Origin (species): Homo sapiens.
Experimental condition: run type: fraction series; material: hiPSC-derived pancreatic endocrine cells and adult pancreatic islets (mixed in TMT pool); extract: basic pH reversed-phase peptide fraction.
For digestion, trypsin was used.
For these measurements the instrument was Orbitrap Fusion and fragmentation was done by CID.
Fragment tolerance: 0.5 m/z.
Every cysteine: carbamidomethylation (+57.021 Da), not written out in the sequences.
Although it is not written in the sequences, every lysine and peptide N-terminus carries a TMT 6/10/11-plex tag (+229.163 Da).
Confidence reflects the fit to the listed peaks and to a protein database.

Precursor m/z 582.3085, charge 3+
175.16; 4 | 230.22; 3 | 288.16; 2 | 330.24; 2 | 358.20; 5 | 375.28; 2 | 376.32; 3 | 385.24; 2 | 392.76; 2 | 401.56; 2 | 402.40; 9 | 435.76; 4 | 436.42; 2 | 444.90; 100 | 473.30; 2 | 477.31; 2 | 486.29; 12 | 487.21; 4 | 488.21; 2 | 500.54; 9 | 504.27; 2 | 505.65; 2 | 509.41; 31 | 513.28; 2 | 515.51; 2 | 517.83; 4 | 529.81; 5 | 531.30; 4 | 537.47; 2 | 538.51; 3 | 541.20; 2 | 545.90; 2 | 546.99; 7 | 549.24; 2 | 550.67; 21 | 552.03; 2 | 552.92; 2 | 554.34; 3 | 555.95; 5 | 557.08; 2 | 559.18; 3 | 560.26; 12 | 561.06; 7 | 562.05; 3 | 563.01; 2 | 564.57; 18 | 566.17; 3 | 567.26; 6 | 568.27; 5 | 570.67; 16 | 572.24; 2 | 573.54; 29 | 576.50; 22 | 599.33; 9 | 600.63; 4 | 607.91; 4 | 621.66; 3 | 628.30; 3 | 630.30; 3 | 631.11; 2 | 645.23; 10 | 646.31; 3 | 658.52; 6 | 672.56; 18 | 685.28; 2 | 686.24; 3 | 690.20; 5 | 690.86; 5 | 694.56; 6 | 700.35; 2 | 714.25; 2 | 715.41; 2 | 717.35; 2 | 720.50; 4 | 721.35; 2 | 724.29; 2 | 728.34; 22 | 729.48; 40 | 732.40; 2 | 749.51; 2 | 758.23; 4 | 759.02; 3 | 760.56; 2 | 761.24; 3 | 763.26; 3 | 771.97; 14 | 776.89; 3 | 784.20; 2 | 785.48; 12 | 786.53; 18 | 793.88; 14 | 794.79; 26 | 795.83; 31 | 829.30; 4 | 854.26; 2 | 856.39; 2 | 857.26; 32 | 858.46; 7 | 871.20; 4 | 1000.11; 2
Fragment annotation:
175.16,y1
402.40,y3
531.30,y4
645.23,y5
444.90,y7²⁺
509.41,y8²⁺
573.54,y9²⁺
630.30,y10²⁺
358.20,b1
486.29,b2
599.33,b3
728.34,b4
857.26,b5
550.67,b7²⁺
607.91,b8²⁺
672.56,b9²⁺
729.48,b10²⁺
576.50,p-H2O³⁺
487.21,b2 isotope
646.31,y5 isotope
858.46,b5 isotope
What it could be:
1. QQLEESRNENLR | 0.99
Molecular formula: C68[13C]4H122N23[15N]O26
Monoisotopic mass: 1743.9067 Da
Mass error: -1.7 ppm
Intensity explained: 51%
Species: Homo sapiens